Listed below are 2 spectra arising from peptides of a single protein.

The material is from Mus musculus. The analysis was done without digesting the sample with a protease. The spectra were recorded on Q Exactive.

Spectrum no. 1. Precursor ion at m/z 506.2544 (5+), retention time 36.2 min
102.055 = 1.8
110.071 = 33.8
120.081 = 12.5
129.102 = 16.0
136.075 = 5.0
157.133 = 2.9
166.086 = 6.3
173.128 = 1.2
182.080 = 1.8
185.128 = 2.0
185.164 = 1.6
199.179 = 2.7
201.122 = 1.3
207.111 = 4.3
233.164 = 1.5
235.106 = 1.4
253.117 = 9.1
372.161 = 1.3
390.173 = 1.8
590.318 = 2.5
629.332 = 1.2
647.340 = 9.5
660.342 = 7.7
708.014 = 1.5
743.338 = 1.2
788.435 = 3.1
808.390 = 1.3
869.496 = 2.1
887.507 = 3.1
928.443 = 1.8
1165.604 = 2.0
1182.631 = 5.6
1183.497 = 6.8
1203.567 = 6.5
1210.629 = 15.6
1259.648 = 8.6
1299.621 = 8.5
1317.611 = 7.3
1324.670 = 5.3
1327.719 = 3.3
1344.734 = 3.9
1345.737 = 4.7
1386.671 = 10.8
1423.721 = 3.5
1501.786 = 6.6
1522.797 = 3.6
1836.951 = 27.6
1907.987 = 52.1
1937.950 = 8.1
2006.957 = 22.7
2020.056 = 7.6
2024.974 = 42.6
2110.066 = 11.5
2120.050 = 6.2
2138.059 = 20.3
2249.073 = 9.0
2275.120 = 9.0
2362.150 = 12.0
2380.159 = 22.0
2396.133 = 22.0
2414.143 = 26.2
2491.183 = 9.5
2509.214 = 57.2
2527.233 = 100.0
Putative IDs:
- LFRGGEKVGEHNGGRDLDSLHSF	very high, 99%
Ion assignments: [(166.086, "y1"), (253.117, "y2"), (390.173, "y3"), (1203.567, "y11"), (1317.611, "y12"), (2414.143, "y22"), (660.342, "b6"), (788.435, "b7"), (887.507, "b8"), (1210.629, "b11"), (1324.670, "b12"), (1937.950, "b18"), (2024.974, "b19"), (2138.059, "b20"), (2275.120, "b21"), (2362.150, "b22"), (235.106, "y2-H2O"), (372.161, "y3-H2O"), (2249.073, "y21-H2O"), (2396.133, "y22-H2O"), (869.496, "b8-H2O"), (2006.957, "b19-H2O"), (2120.050, "b20-H2O"), (233.164, "a2"), (1182.631, "a11"), (2110.066, "a20"), (2527.233, "parent"), (173.128, "int. SL-CO"), (201.122, "int. SL"), (102.055, "imm E"), (110.071, "imm H"), (120.081, "imm F")]

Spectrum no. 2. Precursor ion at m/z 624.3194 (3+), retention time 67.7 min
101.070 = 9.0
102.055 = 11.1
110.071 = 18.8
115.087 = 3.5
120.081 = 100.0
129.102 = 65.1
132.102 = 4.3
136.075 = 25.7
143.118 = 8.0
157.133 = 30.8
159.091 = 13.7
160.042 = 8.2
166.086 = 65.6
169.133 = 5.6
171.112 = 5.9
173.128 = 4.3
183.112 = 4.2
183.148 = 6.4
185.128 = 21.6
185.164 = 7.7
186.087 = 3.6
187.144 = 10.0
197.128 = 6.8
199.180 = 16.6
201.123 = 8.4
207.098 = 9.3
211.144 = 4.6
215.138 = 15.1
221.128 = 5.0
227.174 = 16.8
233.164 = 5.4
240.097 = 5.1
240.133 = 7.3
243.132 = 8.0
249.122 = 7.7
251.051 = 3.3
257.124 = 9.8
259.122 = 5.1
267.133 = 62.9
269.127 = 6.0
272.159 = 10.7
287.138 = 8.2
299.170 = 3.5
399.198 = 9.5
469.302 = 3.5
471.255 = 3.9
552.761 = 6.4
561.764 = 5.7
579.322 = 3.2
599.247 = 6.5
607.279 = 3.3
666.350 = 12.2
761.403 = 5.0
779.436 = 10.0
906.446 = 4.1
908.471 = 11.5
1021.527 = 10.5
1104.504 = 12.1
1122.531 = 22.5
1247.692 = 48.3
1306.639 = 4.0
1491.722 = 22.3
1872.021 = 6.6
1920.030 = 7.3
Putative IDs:
- ALTEKSFEDTIAQGITF	very high, 99%
Ion assignments: [(166.086, "y1"), (267.133, "y2"), (185.128, "b2"), (272.159, "b5++"), (906.446, "b8"), (1122.531, "b10"), (561.764, "b10++"), (1306.639, "b12"), (1491.722, "b14"), (249.122, "y2-H2O"), (1104.504, "b10-H2O"), (552.761, "b10-H2O++"), (157.133, "a2"), (143.118, "int. GI-CO"), (171.112, "int. GI"), (186.087, "int. QG"), (187.144, "int. LT-CO"), (197.128, "int. LT-H2O"), (215.138, "int. LT"), (257.124, "int. AQG"), (299.170, "int. QGI"), (101.070, "imm Q"), (102.055, "imm E"), (120.081, "imm F")]

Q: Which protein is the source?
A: Thioredoxin domain-containing protein 5 (Txndc5, Q91W90).

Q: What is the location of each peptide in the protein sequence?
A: ALTEKSFEDTIAQGITF (311-327), LFRGGEKVGEHNGGRDLDSLHSF (386-408).

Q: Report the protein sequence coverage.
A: Coverage = 40/417 residues = 10%.